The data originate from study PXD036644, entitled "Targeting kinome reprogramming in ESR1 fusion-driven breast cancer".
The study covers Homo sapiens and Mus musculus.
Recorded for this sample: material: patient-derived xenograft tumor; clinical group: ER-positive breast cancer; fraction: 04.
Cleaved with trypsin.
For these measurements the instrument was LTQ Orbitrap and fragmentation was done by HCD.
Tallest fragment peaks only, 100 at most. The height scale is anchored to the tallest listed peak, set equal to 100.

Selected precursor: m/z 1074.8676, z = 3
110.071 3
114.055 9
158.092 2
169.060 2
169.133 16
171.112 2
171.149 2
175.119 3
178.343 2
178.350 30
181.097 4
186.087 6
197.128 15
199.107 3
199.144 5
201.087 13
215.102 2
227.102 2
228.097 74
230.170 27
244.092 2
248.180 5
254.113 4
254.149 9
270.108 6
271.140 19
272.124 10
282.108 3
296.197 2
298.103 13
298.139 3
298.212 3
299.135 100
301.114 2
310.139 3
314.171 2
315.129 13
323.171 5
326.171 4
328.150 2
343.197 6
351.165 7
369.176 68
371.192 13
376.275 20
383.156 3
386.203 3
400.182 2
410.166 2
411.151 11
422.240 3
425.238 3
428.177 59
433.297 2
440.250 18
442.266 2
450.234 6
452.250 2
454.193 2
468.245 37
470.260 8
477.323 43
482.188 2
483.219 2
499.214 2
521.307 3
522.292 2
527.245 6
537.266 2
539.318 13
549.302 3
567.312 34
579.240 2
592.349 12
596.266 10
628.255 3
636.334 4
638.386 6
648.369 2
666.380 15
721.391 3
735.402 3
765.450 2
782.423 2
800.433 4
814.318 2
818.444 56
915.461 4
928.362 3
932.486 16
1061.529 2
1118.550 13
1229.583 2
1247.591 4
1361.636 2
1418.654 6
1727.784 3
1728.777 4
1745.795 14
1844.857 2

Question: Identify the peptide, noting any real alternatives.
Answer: [Acetyl]-ANAEVSVPVGDVVVVPTEGNEGENPEDTK[TMT6plex]
ID confidence: confident

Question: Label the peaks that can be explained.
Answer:
- y1+, 376.275
- y2+, 477.323
- y3+, 592.349
- y4+, 721.391
- y5+, 818.444
- y6+, 932.486
- y7+, 1061.529
- y8+, 1118.550
- y9+, 1247.591
- y10+, 1361.636
- y11+, 1418.654
- y14+, 1745.795
- y15+, 1844.857
- b1+, 114.055
- b2+, 228.097
- b3+, 299.135
- b4+, 428.177
- b5+, 527.245
- y5-H2O+, 800.433
- y6-NH3+, 915.461
- y9-H2O+, 1229.583
- y14-H2O+, 1727.784
- y14-NH3+, 1728.777
- b3-NH3+, 282.108
- b4-H2O+, 410.166
- b4-NH3+, 411.151
- b6-H2O+, 596.266
- a3+, 271.140
- a4+, 400.182
- int(NA-CO), 158.092
- int(VP-CO), 169.133
- int(PT-CO), 171.112
- int(VV-CO), 171.149
- int(PT-H2O), 181.097
- int(NA), 186.087
- int(VP), 197.128
- int(PT), 199.107
- int(VV), 199.144
- int(AE), 201.087
- int(DV), 215.102
- int(PE), 227.102
- int(NE), 244.092
- int(PVG), 254.149
- int(VGD), 272.124
- int(VPV), 296.197
- int(VVV), 298.212
- int(EGN), 301.114
- int(PTE-H2O), 310.139
- int(DVV), 314.171
- int(NAE), 315.129
- int(PTE), 328.150
- int(PVGD), 369.176
- int(VGDV), 371.192
- int(PVGDV), 468.245
- int(PTEGN), 499.214
- int(PVGDVV), 567.312
- int(PTEGNE), 628.255
- tag ion, 230.170

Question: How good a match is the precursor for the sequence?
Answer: theoretical_mz=1074.8666; error=+1.0 ppm.